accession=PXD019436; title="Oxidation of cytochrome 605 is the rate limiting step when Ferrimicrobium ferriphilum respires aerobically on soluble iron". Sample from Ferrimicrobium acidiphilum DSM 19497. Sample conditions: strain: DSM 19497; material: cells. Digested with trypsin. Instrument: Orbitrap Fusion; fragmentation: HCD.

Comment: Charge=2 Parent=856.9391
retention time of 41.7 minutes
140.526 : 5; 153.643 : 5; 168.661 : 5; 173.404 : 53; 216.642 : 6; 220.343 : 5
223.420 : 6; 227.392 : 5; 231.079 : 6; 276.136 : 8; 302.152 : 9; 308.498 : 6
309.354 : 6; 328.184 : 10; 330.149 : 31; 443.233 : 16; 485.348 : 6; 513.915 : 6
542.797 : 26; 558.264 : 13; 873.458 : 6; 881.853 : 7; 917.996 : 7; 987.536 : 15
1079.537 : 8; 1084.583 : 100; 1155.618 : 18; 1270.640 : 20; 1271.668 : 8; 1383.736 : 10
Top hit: (fo)-MAVLDAPPGMSVQQIK (prob. 0.40)
Fragment assignments: y9 at 987.54 | y10 at 1084.58 | y10++ at 542.80 | y11 at 1155.62 | y12 at 1270.64 | y13 at 1383.74 | b2 at 231.08 | b3 at 330.15 | b4 at 443.23 | b5 at 558.26 | y8-NH3 at 873.46 | a3 at 302.15